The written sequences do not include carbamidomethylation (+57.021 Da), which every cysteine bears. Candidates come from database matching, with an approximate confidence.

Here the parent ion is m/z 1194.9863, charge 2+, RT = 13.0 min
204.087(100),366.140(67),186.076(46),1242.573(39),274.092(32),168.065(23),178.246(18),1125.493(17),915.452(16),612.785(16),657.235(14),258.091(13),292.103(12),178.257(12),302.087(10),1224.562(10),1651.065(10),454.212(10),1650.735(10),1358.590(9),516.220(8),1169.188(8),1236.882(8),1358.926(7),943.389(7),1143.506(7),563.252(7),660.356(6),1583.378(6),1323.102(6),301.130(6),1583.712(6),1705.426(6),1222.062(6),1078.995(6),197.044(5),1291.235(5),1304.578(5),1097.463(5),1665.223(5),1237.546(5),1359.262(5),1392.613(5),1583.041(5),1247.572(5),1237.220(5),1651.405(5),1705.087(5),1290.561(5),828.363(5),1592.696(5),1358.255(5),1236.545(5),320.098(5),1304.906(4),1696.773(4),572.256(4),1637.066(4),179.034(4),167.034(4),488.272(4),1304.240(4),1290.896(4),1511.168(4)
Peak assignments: no assignments
Possible identities: no confident match
Observed mass: 2387.958 Da

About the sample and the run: Sample species: Homo sapiens. Recorded for this sample: run type: pooled QC. enzyme=trypsin. For these measurements the instrument was Orbitrap Fusion Lumos and fragmentation was done by HCD.